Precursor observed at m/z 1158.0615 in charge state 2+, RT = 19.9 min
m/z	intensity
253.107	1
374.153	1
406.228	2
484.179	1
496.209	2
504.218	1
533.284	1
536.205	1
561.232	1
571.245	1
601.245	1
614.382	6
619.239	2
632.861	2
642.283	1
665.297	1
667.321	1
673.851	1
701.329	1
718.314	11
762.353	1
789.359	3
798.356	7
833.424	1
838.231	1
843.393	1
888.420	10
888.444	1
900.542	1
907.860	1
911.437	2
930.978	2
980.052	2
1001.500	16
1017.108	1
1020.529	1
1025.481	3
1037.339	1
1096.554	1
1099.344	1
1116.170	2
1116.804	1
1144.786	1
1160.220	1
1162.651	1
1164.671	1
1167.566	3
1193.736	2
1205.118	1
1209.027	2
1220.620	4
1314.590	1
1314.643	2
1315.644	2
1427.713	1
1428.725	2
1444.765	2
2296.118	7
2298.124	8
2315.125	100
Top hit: GGGNAFDVAVIFAANINYDTGTK (99%)
PTMs: none
Monoisotopic mass: 2314.1230 Da
Precursor mass error: -6.3 ppm
Share of listed intensity explained: 68%
Backbone bonds with an ion: 11 of 22
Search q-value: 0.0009
Neutral mass: 2314.108 Da
Specificity: one end was not made by the enzyme
Peaks accounted for:
406.23 → y4
798.36 → y7
911.44 → y8
1025.48 → y9
1167.57 → y11
1314.64 → y12
1427.71 → y13
504.22 → b6
619.24 → b7
718.31 → b8
789.36 → b9
888.42 → b10
1001.50 → b11
601.25 → b7-H2O
2315.13 → prec
1315.64 → y12 isotope
1428.73 → y13 isotope

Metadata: Protease for the digest: trypsin. MS2 spectra: CID, acquired on timsTOF Pro.